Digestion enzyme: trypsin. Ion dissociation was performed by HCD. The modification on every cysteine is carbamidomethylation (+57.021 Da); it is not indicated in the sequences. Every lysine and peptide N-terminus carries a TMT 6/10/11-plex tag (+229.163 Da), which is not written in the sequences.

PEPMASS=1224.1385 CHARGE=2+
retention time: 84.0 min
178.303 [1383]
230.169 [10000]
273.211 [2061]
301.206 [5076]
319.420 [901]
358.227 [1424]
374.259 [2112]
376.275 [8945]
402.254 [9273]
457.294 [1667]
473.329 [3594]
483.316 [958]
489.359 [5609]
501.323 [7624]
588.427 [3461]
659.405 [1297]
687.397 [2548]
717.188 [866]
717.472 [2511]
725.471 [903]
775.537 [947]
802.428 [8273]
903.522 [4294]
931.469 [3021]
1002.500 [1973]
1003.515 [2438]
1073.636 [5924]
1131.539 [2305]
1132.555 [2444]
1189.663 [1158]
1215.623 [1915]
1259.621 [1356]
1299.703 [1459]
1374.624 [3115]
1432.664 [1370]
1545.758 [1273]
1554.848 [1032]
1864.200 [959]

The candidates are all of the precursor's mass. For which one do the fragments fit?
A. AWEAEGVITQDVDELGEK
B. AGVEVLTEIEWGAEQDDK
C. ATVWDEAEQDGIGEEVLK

C, sequence ATVWDEAEQDGIGEEVLK.

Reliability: firm
Interpreted peaks: y1 = 376.275 | y2 = 489.359 | y3 = 588.427 | y4 = 717.472 | y6 = 903.522 | y8 = 1073.636 | b1 = 301.206 | b2 = 402.254 | b3 = 501.323 | b4 = 687.397 | b5 = 802.428 | b6 = 931.469 | b7 = 1002.500 | b8 = 1131.539 | b10 = 1374.624 | y10-NH3 = 1299.703 | b3-H2O = 483.316 | a1 = 273.211 | a2 = 374.259 | a3 = 473.329 | a4 = 659.405 | parent-NH3 2+ = 1215.623 | intact tag = 230.169